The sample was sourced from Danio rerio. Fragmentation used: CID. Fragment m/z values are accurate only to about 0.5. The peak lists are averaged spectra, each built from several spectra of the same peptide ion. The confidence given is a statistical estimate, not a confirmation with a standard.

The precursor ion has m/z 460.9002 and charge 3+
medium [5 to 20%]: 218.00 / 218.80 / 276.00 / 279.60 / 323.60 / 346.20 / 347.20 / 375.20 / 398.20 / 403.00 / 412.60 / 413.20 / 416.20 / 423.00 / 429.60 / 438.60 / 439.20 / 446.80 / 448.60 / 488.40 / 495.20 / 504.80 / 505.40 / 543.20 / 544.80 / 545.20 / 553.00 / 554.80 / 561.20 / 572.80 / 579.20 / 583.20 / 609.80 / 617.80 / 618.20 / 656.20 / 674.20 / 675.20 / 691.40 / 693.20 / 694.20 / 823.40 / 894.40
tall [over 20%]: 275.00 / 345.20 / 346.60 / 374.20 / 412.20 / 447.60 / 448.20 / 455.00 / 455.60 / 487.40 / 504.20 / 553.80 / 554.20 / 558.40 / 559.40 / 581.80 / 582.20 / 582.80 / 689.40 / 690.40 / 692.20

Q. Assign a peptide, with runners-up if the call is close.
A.
  SMSTDGLMALVGAK (99%)

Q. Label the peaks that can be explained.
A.
- 218.00: y2
- 275.00: y3
- 345.20: y7^2+
- 346.60: b7^2+
- 374.20: y4
- 375.20: y4 13C
- 412.20: b8^2+
- 447.60: b9^2+
- 455.00: prec-18^3+
- 487.40: y5
- 488.40: y5 13C
- 504.20: b10^2+ or b5-18
- 553.80: b11^2+
- 558.40: y6
- 559.40: y6 13C
- 561.20: b6-18
- 579.20: b6
- 581.80: y12^2+
- 617.80: b13^2+
- 689.40: y7
- 690.40: y7 13C
- 692.20: b7
- 693.20: b7 13C
- 823.40: b8
- 894.40: b9

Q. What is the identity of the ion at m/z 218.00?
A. m/z 218.00 is identified as y2, representing the last 2 residues (AK), charge 1+.

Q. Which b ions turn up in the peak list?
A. b6, b7, b8, b9, b11 and b13.

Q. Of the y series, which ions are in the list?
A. y2, y3, y4, y5, y6, y7 and y12.